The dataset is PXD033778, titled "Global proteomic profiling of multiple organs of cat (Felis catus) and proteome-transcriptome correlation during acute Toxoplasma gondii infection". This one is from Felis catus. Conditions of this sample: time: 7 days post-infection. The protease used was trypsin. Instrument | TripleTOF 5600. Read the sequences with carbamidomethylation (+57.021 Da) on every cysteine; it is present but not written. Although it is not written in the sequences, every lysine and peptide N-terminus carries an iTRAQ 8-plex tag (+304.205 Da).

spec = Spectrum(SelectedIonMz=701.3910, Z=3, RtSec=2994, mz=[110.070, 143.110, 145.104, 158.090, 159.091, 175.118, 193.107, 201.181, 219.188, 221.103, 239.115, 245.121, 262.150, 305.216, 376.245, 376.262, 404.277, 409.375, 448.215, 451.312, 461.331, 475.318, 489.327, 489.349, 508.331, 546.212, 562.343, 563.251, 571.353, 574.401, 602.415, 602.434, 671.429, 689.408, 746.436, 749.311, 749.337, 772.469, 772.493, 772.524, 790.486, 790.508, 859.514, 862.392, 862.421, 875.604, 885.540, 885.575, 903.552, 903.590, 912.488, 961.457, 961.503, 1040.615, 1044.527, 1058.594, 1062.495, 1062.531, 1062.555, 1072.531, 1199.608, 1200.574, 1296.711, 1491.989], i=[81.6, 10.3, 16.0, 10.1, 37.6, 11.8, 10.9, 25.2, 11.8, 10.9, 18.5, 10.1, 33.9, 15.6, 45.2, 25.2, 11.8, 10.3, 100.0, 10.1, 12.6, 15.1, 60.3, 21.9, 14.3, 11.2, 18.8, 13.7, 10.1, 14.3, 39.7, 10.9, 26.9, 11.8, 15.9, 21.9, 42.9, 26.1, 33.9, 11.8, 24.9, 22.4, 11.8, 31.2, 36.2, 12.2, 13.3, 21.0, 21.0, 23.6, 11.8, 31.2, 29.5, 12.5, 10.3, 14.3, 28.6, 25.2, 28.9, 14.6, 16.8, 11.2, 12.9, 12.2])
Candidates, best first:
#1 ALLSTLHTVLWDGESR - 99%
Mods: only the fixed ones | Elemental formula: C87[13C]7H152N25[15N]O28 | Calculated mass: 2101.1475 Da | Matched intensity: 55% | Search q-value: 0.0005 | Source protein: Cyclin G associated kinase (GAK, A0ABI7VUM1) | Organism: Felis catus | Order taken from the database: S4-T5, G13-E14
Fragment ions: 110.070 (Imm-H), 158.090 (y1-17), 159.091 (Imm-W), 175.118 (y1), 221.103 (HT-18 internal), 239.115 (HT internal), 245.121 (y2-17), 262.150 (y2), 376.245 (b1), 448.215 (y4), 461.331 (a2), 489.327 (b2), 546.212 (y5-17), 562.343 (b8-18^2), 563.251 (y5), 571.353 (b8^2), 602.415 (b3), 671.429 (b4-18), 749.311 (y6), 772.493 (b5-18), 790.508 (b5), 862.392 (y7), 885.575 (b6-18), 903.590 (b6), 961.457 (y8), 1044.527 (y9-18), 1062.531 (y9)